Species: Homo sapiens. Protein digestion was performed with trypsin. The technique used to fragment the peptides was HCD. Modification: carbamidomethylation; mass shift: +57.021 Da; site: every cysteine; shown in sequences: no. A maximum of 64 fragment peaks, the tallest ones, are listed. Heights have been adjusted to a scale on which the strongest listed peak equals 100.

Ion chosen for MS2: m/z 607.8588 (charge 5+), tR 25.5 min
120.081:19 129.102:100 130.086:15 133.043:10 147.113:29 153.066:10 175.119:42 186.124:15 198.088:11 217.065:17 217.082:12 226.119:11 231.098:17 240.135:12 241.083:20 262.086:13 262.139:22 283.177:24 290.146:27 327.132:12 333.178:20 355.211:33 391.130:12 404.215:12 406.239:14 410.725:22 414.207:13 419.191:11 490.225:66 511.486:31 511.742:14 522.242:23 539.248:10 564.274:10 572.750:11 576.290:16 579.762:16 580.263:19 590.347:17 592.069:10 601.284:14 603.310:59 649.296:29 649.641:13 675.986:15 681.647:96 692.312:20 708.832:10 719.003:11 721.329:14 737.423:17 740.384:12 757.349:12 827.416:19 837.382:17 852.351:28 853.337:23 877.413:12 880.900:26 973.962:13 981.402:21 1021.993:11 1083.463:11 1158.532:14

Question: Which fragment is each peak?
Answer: 175.119 -> y1 +R, 290.146 -> y2 +D, 419.191 -> y3 +E, 490.225 -> y4 +A, 603.310 -> y5 +L, 827.416 -> y7 +SH, 414.207 -> y7^2, 522.242 -> y9^2 +SE, 579.762 -> y10^2 +D, 837.382 -> y14^2, 649.296 -> y17^3 +GKS, 681.647 -> y18^3 +P, 262.086 -> b2 +M[Oxidation]N, 391.130 -> b3 +E, 198.088 -> b2-64, 327.132 -> b3-64, 283.177 -> int(PGK), 580.263 -> y10^2+i

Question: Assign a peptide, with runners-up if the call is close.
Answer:
  M[Oxidation]NEDTQEEPGKSEEEKDSESHLAEDR | 99%

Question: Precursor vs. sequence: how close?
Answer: The expected m/z is 607.8589, making the error -0.2 ppm.

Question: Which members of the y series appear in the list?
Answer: y1, y2, y3, y4, y5, y7, y9, y10, y14, y17 and y18.

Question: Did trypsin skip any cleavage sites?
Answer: Uncut after K11 and K16; total 2.